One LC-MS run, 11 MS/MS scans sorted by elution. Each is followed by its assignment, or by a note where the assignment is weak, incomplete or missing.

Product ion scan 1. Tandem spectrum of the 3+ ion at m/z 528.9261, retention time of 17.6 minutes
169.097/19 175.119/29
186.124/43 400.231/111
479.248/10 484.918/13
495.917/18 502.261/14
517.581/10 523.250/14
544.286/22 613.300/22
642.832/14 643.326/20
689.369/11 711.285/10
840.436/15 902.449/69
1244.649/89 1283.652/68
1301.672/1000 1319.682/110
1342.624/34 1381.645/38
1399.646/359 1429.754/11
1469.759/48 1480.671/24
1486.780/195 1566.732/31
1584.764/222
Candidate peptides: {"GKGSFRGGLSAS[+79.9663]PQR": "moderate, 65%", "GKGSFRGGLS[+79.9663]ASPQR": "very low, 15%", "GKGS[+79.9663]FRGGLSASPQR": "very low, 5%"}
Precursor neutral mass: 1583.756 Da
Explained peaks (top candidate): y13-H3PO4 (1301.67), y13 (1399.65), precursor (1584.76), y3 (400.23), y12-H3PO4 (1244.65), b2 (186.12), y13-H2O (1381.65), y12 (1342.62), y1 (175.12), b12-H3PO4(2+) (544.29), b2-NH3 (169.10), precursor-NH3(3+) (523.25), y14-H3PO4 (1429.75)

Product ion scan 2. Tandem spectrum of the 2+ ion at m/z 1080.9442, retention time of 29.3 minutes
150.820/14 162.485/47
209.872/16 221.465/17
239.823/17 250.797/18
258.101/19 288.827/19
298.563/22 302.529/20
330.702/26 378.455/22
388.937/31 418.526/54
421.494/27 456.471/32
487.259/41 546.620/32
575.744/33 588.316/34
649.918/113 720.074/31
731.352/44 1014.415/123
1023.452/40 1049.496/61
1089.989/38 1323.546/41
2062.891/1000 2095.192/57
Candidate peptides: {"DSGVEDGRES[+79.9663]PSYNTPSQR": "low, 55%", "other": "low, 45%"}
Precursor neutral mass: 2159.874 Da
Explained peaks: b10-H3PO4 (1014.42), y9 (1049.50), y4 (487.26), y18(2+) (1023.45), y5 (588.32)

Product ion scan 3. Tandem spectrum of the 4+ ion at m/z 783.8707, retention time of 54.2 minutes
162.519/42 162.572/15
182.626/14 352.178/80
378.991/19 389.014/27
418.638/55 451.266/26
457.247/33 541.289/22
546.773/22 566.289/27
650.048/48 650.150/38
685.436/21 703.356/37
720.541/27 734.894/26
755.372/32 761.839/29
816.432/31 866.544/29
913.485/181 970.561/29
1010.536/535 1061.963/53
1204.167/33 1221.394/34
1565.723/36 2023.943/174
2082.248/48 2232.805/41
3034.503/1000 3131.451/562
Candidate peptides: {"S[+79.9663]LKRPNADSDEEEDKGSIAPPIHDIYR": "low, 40%", "SLKRPNADSDEEEDKGS[+79.9663]IAPPIHDIYR": "very low, 25%", "SLKRPNADS[+79.9663]DEEEDKGSIAPPIHDIYR": "very low, 25%"}
Precursor neutral mass: 3131.454 Da
Explained peaks (top candidate): y8 (1010.54), y7 (913.49), y5(2+) (352.18), b19(2+) (1061.96), y5 (703.36), y7(2+) (457.25), y6 (816.43), y4 (566.29), y3 (451.27), y9(2+) (541.29)

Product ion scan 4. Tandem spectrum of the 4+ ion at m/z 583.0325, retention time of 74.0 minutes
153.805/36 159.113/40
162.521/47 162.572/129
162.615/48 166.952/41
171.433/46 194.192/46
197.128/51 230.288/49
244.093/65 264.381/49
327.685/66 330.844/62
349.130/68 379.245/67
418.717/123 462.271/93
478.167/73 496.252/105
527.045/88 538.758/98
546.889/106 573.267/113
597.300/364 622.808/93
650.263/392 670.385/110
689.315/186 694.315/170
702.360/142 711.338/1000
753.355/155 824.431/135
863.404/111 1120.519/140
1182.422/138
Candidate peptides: {"RKHSGS[+79.9663]LMVSVDQLNTSFSR": "low, 45%", "RKHS[+79.9663]GSLMVSVDQLNTSFSR": "very low, 35%", "RKHSGSLMVS[+79.9663]VDQLNTSFSR": "very low, 5%"}
Precursor neutral mass: 2328.101 Da
Explained peaks (top candidate): y6 (711.34), y5 (597.30), b12(2+) (689.32), y6-NH3 (694.32), b13(2+) (753.36), y7 (824.43), b10-H2O(2+) (573.27), y4 (496.25), b9(2+) (538.76), b11-H2O(2+) (622.81), int(DQ) (244.09)

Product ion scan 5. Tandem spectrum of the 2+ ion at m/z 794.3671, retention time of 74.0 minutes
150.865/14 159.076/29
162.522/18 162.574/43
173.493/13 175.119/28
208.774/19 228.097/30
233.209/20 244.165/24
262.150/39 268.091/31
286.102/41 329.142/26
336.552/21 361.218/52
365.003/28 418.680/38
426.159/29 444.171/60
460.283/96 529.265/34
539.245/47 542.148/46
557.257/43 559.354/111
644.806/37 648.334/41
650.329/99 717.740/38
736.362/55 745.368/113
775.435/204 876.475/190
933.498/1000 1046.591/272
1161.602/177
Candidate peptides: {"SAS[+79.9663]TDLGTTDVVVSR": "moderate, 80%", "SAST[+79.9663]DLGTTDVVVSR": "very low, 10%", "S[+79.9663]ASTDLGTTDVVVSR": "very low, 5%"}
Precursor neutral mass: 1586.720 Da
Explained peaks (top candidate): y9 (933.50), y7 (775.44), y8 (876.48), y11 (1161.60), y5 (559.35), y4 (460.28), b5-H3PO4 (444.17), y3 (361.22), b5 (542.15), b6-H3PO4 (557.26), y2 (262.15), b3-H3PO4 (228.10), b2 (159.08), y1 (175.12), b4-H3PO4 (329.14)

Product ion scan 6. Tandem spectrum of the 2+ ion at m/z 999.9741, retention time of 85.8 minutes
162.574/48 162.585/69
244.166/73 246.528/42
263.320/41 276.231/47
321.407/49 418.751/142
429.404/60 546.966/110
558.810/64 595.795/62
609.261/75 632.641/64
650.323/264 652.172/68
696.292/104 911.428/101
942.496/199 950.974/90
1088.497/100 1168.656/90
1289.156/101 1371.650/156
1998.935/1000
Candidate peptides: {"LGLETNPFTDSKSPTS[+79.9663]PK": "low, 45%", "LGLETNPFTDSKS[+79.9663]PTSPK": "very low, 10%", "LGLETNPFTDSKSPT[+79.9663]SPK": "very low, 5%", "other": "low, 40%"}
Precursor neutral mass: 1997.934 Da
Explained peaks (top candidate): precursor (1998.94), y6 (696.29), y8 (911.43), precursor-H3PO4(2+) (950.97), y5 (609.26), y2 (244.17)

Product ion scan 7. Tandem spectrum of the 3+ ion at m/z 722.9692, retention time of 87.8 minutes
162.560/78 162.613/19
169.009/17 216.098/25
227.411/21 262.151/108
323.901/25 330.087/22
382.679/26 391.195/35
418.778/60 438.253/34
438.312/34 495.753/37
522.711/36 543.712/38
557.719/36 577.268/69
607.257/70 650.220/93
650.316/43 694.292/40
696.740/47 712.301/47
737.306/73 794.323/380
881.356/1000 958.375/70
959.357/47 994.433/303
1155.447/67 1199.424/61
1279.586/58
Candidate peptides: {"RSS[+79.9663]LTSMDSQLSGC[+57.0215]WESR": "low, 50%", "RS[+79.9663]SLTSMDSQLSGC[+57.0215]WESR": "low, 45%"}
Precursor neutral mass: 2165.886 Da
Explained peaks (top candidate): y7 (881.36), y6 (794.32), y8 (994.43), y2 (262.15), y5 (737.31), b5-H2O (607.26), b8 (958.38), y4 (577.27), b10-H2O (1155.45), b6 (712.30), b6-H2O (694.29), y3 (391.20), int(SQ) (216.10)

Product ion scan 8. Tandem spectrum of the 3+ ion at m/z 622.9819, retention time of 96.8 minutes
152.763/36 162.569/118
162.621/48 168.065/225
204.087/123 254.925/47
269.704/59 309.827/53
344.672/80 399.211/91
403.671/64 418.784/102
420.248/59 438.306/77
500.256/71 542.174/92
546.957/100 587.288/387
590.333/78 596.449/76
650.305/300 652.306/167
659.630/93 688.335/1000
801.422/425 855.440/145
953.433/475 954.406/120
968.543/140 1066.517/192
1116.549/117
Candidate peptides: {"KGS[+79.9663]LSVVSDLLTSTHSR": "low, 55%", "KGSLS[+79.9663]VVSDLLTSTHSR": "low, 40%"}
Precursor neutral mass: 1865.924 Da
Explained peaks (top candidate): y6 (688.34), b9 (953.43), y7 (801.42), y5 (587.29), b10 (1066.52), b6 (652.31), b10-H3PO4 (968.54), y3 (399.21), y6(2+) (344.67), y4 (500.26)

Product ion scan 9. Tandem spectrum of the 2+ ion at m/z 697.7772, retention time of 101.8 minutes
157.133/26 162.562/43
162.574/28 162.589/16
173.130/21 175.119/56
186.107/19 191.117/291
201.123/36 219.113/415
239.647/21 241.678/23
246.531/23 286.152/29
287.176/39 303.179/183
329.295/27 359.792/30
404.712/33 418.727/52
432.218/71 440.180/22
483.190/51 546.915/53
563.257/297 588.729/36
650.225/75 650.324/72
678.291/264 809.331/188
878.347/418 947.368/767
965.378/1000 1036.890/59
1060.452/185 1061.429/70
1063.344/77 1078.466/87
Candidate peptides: {"FALSS[+79.9663]MDMEQR": "high, 95%", "FALS[+79.9663]SMDMEQR": "very low, 5%"}
Modified residues: phosphorylation on S5
Cleavages seen: 8 of 10
Precursor neutral mass: 1393.540 Da
Explained peaks (top candidate): y8-H3PO4 (965.38), y7-H3PO4 (878.35), b2 (219.11), y4 (563.26), a2 (191.12), y5 (678.29), y6 (809.33), y2 (303.18), y9-H3PO4 (1078.47), y8 (1063.34), y3 (432.22), y1 (175.12), y8-H3PO4(2+) (483.19), int(LS) (201.12), y9(2+) (588.73), y2-NH3 (286.15), int(LS-CO) (173.13)

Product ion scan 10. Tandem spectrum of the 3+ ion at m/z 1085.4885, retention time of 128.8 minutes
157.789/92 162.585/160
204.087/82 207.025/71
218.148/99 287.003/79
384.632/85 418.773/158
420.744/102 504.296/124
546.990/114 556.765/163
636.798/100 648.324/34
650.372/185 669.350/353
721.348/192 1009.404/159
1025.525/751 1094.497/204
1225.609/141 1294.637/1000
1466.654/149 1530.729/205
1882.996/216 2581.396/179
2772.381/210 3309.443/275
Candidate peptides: {"[-17.0265]-QVIAHHPMQSISFASGGDSDT[+79.9663]PDYVAYVAK": "very low, 20%", "[-17.0265]-QVIAHHPMQSIS[+79.9663]FASGGDSDTPDYVAYVAK": "very low, 15%", "[-17.0265]-QVIAHHPMQSISFASGGDS[+79.9663]DTPDYVAYVAK": "very low, 10%", "[-17.0265]-QVIAHHPMQSISFAS[+79.9663]GGDSDTPDYVAYVAK": "very low, 10%", "other": "low, 45%"}
Precursor neutral mass: 3253.444 Da
Explained peaks (top candidate): b12-H2O (1294.64), y9 (1025.53), b13-H2O(2+) (721.35), b10(2+) (556.77), b11 (1225.61), y2 (218.15)

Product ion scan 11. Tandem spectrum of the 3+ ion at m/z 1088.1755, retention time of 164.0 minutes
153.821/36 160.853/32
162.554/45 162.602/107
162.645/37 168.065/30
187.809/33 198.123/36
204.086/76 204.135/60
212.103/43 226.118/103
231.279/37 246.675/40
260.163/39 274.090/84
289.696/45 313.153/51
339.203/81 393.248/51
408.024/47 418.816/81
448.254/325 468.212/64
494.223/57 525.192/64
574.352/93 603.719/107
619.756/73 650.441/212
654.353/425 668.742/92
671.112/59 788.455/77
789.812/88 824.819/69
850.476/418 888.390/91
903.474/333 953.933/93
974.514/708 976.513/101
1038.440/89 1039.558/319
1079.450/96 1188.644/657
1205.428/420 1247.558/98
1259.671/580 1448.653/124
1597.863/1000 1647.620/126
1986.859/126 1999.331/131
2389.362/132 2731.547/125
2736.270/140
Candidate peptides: {"HSHMS[+79.9663]SSGSINMLESPQLATLADDVTAALAK": "very low, 20%", "HSHMSSSGS[+79.9663]INMLESPQLATLADDVTAALAK": "very low, 20%", "HS[+79.9663]HMSSSGSINMLESPQLATLADDVTAALAK": "very low, 20%", "HSHMSS[+79.9663]SGSINMLESPQLATLADDVTAALAK": "very low, 15%", "other": "very low, 25%"}
Precursor neutral mass: 3261.505 Da
Explained peaks (top candidate): y16 (1597.86), y10 (974.51), y12 (1188.64), y13 (1259.67), b11 (1205.43), y9 (903.47), b15-H2O (1647.62), int(PQ) (226.12), b20-H2O(2+) (1079.45), y6 (574.35), b12(2+) (668.74), b14(2+) (789.81), int(PQL) (339.20), y8 (788.46), b12-H3PO4(2+) (619.76), b15-NH3(2+) (824.82), int(PQ-CO) (198.12)

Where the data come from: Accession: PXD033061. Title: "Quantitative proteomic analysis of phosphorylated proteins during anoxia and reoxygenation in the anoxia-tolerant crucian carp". The specimen is from Carassius carassius. Recorded for this sample: material: brain; extract: phosphopeptides (TiO2 enrichment). Proteolytic enzyme: trypsin. Spectra from Q Exactive.